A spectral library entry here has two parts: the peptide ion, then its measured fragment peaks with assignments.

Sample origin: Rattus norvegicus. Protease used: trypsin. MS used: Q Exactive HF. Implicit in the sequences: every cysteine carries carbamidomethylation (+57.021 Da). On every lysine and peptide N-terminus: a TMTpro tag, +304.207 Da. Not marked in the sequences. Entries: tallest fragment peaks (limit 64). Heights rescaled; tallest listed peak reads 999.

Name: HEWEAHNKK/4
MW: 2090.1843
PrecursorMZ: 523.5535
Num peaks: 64
110.071 792 imm H
159.092 564 imm W
181.108 71 int. AH-CO
207.643 139
209.103 72 int. AH
221.640 223 b1++
230.170 187
233.180 63
305.215 241 cleaved tag
323.225 164
356.201 67
388.288 144
414.279 141 a1+
442.273 531 b1+
442.313 175 y2++
451.320 356 y1+
479.241 149 b5++
487.798 65
498.835 72
543.321 89 a2+
571.316 999 b2+
727.500 121
729.400 312 a3+
757.393 377 b3+
836.528 63
837.528 180
840.537 65
841.542 88
842.545 257
858.442 179 a4+
885.961 178
886.436 809 b4+
888.974 133
957.475 409 b5+
974.587 106
979.605 131
997.665 835 y3+
1045.624 137
1049.641 238
1066.538 75 a6+
1094.534 118 b6+
1134.724 753 y4+
1173.663 78
1205.760 498 y5+
1316.790 81 y6-H2O+
1334.803 228 y6+
1364.760 128
1484.760 55
1520.882 285 y7+
1610.786 63
1640.879 70 b8+
1649.925 145 y8+
1752.896 131
1763.935 123
1768.919 125
1779.949 699
1786.982 116
1913.031 126
1916.041 214
1919.053 105
1930.052 433
1935.068 872
2073.179 71
2091.189 355 precursor+
ID confidence: 0.99

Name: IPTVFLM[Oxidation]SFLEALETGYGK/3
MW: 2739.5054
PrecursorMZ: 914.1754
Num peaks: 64
120.081 290 imm F
136.076 47 imm Y
138.055 25
157.134 28
217.064 106 int. M[Oxidation]S-H2O
230.170 42
233.165 34 int. FL-CO
233.180 33
235.075 48 int. M[Oxidation]S
235.108 29 int. SF
243.134 81 int. LE
261.127 45 int. LM[Oxidation]
261.160 34 int. FL
305.214 68 cleaved tag
314.171 67 int. LEA
330.148 106 int. LM[Oxidation]S-H2O
348.159 25 int. LM[Oxidation]S
348.257 182
364.133 27 int. M[Oxidation]SF-H2O
382.143 26 int. M[Oxidation]SF
388.288 25
390.304 60 a1+
408.195 40 int. FLM[Oxidation]
418.299 507 b1+
451.320 188 y1+
477.214 60
495.227 35 int. FLM[Oxidation]S
508.342 514 y2+
616.399 114 b3+
671.405 297 y3+
687.473 31 a4+
697.457 96 b4-H2O+
705.363 25 int. PTVFLM[Oxidation]
715.468 609 b4+
728.427 522 y4+
774.383 29
811.463 30 y5-H2O+
829.474 428 y5+
834.541 30 a5+
862.536 999 b5+
940.508 100 y6-H2O+
958.517 287 y6+
975.620 903 b6+
1058.657 42 b7-CH4SO+
1071.602 141 y7+
1122.655 524 b7+
1127.679 45
1142.639 92 y8+
1145.689 31 b8-CH4SO+
1181.693 31 a8+
1191.677 553 b8-H2O+
1209.688 291 b8+
1253.670 33 y9-H2O+
1271.682 56 y9+
1274.751 53
1310.750 67
1328.760 47 a9+
1338.745 358 b9-H2O+
1356.757 114 b9+
1384.766 33 y10+
1405.841 32 b10-CH4SO+
1469.840 105 b10+
1598.884 52 b11+
1669.923 26 b12+
ID confidence: 0.99

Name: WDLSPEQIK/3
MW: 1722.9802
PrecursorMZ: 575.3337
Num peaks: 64
110.071 188
120.081 107
136.076 57
175.119 52
197.128 58
199.108 142 int. PE-CO
227.103 209 int. PE
230.170 61
244.129 71
305.215 83 cleaved tag
355.161 280 int. PEQ
376.252 48
388.288 47
440.283 70
451.320 999 y1+
459.783 35 y5++
463.299 36 a1+
477.263 47
491.294 98 b1+
513.311 218
520.304 33
552.314 34
564.404 507 y2+
603.342 91
606.321 606 b2+
607.358 81
621.353 70
626.395 114
674.380 36
674.453 111 y3-H2O+
675.436 161 y3-NH3+
680.427 45
691.412 31 a3+
692.392 104
692.464 245 y3+
697.432 181
706.425 57
719.405 201 b3+
720.408 289
723.400 129
766.410 93
778.442 59 a4+
779.445 94
788.426 110 b4-H2O+
789.430 214
804.494 41
806.437 327 b4+
807.440 633
821.451 42
821.507 37 y4+
822.509 75
860.458 39
865.477 33
866.481 41
902.534 39
919.562 155
935.495 92
990.547 41
995.564 44
1003.535 53
1033.540 141
1161.594 47
1376.812 53
1489.897 37
ID confidence: 0.99